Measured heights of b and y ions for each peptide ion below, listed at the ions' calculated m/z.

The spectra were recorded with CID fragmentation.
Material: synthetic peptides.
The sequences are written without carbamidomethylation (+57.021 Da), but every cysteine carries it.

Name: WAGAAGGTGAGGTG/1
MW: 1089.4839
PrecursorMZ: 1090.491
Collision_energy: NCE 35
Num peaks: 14
419.188 2 y6+
520.236 11 y7+
577.258 23 y8+
634.279 52 y9+
672.310 16 b8+
705.316 50 y10+
729.331 16 b9+
776.353 50 y11+
800.369 41 b10+
833.375 11 y12+
857.390 16 b11+
904.412 5 y13+
914.411 43 b12+
1015.459 100 b13+

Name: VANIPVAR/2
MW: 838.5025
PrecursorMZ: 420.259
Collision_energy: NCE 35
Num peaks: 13
171.113 10 b2+
175.119 7 y1+
285.156 13 b3+
335.206 4 y6++
345.224 2 y3+
370.724 30 y7++
398.240 58 b4+
442.277 100 y4+
495.293 1 b5+
555.361 9 y5+
665.398 2 b7+
669.404 32 y6+
740.441 3 y7+

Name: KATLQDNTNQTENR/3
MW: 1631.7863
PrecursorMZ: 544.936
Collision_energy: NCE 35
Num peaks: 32
175.119 2 y1+
200.139 2 b2+
260.130 2 y4++
271.668 2 b5++
289.162 16 y2+
301.187 4 b3+
324.159 10 y5++
381.180 13 y6++
386.203 3 b7++
414.271 24 b4+
418.204 44 y3+
431.704 13 y7++
436.727 35 b8++
488.726 5 y8++
493.749 41 b9++
519.252 100 y4+
542.330 2 b5+
557.778 48 b10++
608.302 23 b11++
610.269 7 y10++
647.311 45 y5+
657.357 10 b6+
666.811 5 y11++
672.823 8 b12++
717.334 5 y12++
729.845 2 b13++
761.354 19 y6+
771.400 16 b7+
862.401 5 y7+
872.447 18 b8+
986.490 10 b9+
1114.549 2 b10+

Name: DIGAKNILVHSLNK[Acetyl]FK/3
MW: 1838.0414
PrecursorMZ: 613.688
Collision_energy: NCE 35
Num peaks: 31
229.118 10 b2+
286.140 8 b3+
294.181 2 y2+
357.177 6 b4+
413.245 6 b8++
458.256 76 y7++
464.287 4 y3+
485.272 4 b5+
507.790 14 y8++
531.309 50 b10++
564.332 6 y9++
574.825 18 b11++
578.330 20 y4+
599.315 12 b6+
620.874 2 y10++
631.367 4 b12++
677.896 20 y11++
688.388 4 b13++
691.414 26 y5+
712.399 14 b7+
741.943 28 y12++
773.441 18 b14++
777.462 14 y13++
778.446 72 y6+
805.972 100 y14++
825.483 18 b8+
846.975 14 b15++
915.505 34 y7+
924.551 38 b9+
1014.573 10 y8+
1061.610 2 b10+

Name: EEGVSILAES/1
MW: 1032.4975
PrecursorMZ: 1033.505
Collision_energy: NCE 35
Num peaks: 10
316.114 2 b3+
415.182 2 b4+
532.298 2 y5+
615.298 9 b6+
619.330 7 y6+
718.398 2 y7+
728.383 19 b7+
775.420 5 y8+
799.420 25 b8+
928.462 100 b9+